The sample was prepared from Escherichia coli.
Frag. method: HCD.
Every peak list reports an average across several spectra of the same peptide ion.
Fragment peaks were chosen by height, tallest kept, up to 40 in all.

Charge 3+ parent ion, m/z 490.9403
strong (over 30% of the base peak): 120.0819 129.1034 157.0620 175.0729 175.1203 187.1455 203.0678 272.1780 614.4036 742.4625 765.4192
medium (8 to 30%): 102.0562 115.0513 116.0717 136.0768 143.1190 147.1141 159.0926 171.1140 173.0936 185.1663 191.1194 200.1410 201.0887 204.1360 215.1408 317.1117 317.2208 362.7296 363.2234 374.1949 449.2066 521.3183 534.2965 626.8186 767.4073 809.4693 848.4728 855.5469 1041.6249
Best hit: SDNIWIQPLKTR (confidence 99%)
Chemical formula: C66H107N19O19
Annotation:
175.1203	y1 +R
614.4036	y5
742.4625	y6 +Q
855.5469	y7 +I
1041.6249	y8 +W
521.3183	y8++
203.0678	b2 +SD
317.1117	b3 +N
362.7296	y6-H2O++
363.2234	y6-NH3++
175.0729	a2
159.0926	Imm-W